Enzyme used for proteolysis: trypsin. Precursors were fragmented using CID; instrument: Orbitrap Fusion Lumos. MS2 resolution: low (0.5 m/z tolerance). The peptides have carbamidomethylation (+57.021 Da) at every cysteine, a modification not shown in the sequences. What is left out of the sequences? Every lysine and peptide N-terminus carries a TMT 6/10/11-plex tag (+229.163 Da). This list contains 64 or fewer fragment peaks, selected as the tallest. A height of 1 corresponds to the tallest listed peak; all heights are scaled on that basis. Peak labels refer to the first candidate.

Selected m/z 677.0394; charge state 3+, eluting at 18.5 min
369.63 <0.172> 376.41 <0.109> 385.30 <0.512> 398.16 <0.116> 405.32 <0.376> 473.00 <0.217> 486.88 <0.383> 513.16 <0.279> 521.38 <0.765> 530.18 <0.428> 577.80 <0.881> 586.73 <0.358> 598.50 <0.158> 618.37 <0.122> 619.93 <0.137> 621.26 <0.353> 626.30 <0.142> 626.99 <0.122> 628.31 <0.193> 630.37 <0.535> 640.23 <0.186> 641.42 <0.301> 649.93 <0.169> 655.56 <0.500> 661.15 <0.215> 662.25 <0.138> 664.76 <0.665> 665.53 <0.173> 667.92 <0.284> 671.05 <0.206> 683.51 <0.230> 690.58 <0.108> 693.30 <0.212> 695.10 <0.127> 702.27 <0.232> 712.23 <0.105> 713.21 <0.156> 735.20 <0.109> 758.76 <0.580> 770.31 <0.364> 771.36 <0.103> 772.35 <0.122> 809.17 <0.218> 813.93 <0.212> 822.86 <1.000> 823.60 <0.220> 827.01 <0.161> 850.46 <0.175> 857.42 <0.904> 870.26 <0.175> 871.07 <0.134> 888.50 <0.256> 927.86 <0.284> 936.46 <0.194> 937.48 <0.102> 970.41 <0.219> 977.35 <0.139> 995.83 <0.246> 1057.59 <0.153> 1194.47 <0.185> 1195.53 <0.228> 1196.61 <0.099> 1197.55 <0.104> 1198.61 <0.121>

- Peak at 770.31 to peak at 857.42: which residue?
  That is a gap of 87.11, so it matches serine (S) (residue mass 87.03).

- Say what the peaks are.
  y(3) (385.30), y(4) (513.16), y(5) (626.30), y(6) (683.51), y(7) (770.31), y(8) (857.42), y(9) (970.41), y(10) (1057.59), b(6)²⁺ (369.63), b(7)²⁺ (405.32), b(8)²⁺ (486.88), b(9)²⁺ (530.18), b(10)²⁺ (586.73), b(11)²⁺ (630.37), b(13)²⁺ (702.27), b(14)²⁺ (758.76), b(15)²⁺ (822.86), b(17)²⁺ (927.86), b(9)-H2O²⁺ (521.38), b(10)-H2O²⁺ (577.80), b(11)-H2O²⁺ (621.26), b(12)-H2O²⁺ (664.76), precursor-H2O³⁺ (671.05), y(7) iso1 (771.36)

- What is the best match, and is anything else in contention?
  GGHSLGAYSISSGIQPIR - 0.99

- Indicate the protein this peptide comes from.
  Alanine aminotransferase 1 (Gpt, Q8QZR5), residues 116 to 133.